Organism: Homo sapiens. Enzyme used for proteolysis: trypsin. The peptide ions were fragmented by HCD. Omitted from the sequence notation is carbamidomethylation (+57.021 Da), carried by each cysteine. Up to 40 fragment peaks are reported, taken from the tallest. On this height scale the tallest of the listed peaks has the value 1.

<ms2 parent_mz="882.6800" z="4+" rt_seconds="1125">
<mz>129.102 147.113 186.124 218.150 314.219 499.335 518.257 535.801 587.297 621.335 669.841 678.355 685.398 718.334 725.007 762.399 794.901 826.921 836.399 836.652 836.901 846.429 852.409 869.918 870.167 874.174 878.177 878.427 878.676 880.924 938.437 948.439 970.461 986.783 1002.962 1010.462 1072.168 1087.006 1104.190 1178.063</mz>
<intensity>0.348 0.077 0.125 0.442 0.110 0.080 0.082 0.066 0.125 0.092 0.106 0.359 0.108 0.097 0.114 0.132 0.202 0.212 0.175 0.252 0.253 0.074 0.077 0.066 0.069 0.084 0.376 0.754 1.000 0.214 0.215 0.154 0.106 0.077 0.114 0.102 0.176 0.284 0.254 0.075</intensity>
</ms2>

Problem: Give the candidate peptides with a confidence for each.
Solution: GKKGKADAGKEGNNPAEN[Deamidated]GDAKTDQAQKAEGAGDAK (near certain, 99%)

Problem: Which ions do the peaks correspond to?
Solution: 147.113: y1 | 218.150: y2 | 518.257: y6 | 718.334: y8 | 846.429: y9 | 587.297: y12^2+ | 794.901: y16^2+ | 852.409: y17^2+ | 880.924: y18^2+ | 938.437: y19^2+ | 1002.962: y20^2+ | 1087.006: y22^2+ | 725.007: y22^3+ | 948.439: y29^3+ | 986.783: y30^3+ | 1010.462: y31^3+ | 1072.168: y33^3+ | 836.399: y34^4+ | 186.124: b2 | 314.219: b3 | 499.335: b5 | 685.398: b7 | 535.801: b11^2+ | 621.335: b13^2+ | 678.355: b14^2+ | 762.399: b16^2+ | 826.921: b17^2+ | 970.461: b20^2+ | 1178.063: b24^2+ | 1104.190: b34^3+ | 129.102: y1-H2O | 669.841: b14-NH3^2+ | 878.177: p-H2O^4+ | 878.427: p-NH3^4+ | 836.652: y34^4+ 13C | 836.901: y34^4+ 13C2 | 878.676: p-NH3^4+ 13C